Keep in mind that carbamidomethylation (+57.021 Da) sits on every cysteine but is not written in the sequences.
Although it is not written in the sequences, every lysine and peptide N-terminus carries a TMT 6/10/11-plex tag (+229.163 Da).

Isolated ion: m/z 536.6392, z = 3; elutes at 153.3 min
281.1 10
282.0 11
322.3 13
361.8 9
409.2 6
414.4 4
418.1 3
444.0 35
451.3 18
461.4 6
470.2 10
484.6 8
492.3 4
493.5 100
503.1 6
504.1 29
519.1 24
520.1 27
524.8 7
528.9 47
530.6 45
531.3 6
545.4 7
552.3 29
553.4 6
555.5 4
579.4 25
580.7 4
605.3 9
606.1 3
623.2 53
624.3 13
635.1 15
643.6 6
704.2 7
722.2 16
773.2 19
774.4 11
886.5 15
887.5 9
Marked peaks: 493.5: b7(2+) | 623.2: y5 | 528.9: b8(2+) | 530.6: prec-H2O(3+) | 444.0: b6(2+) | 552.3: y4 | 579.4: b9(2+) | 773.2: b5 | 451.3: y3 | 722.2: y6 | 886.5: b6 | 635.1: b10-H2O(2+) | 322.3: y2 | 624.3: y5 isotope | 774.4: b5 isotope | 605.3: y5-H2O | 361.8: y6(2+) | 887.5: b6 isotope | 545.4: b3 | 409.2: y7-H2O(2+) | 553.4: y4 isotope | 414.4: b2 | 418.1: y7(2+) | 606.1: y5-H2O isotope
Proposed peptide: LAMIDLVATEFR
Confidence in the match: 99%
Close rivals: nothing close
Chemical formula: C70[13C]4H123N16[15N]O20S
Calculated mass: 1606.8956 Da
Error: +0.1 ppm
Matched intensity: 75%
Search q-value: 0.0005
Source protein: CUE domain-containing protein (PAPYR_6616, A0ABQ8UIP9)
Species: Paratrimastix pyriformis
Observed mass: 1606.896 Da
Residues the ladder does not order: L1-A2, I4-D5, F11-R12

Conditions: Taxon: Paratrimastix pyriformis. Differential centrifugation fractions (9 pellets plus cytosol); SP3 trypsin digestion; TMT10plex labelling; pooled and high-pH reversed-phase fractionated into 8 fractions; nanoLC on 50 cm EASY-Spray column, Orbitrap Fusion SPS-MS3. The sample: material: cells; tmt channels: differential centrifugation subcellular fractions (LOPIT). enzyme=trypsin. Fragmentation was carried out by CID, with Orbitrap Fusion as the instrument. Fragments were measured at unit resolution, so match them within 0.5 m/z.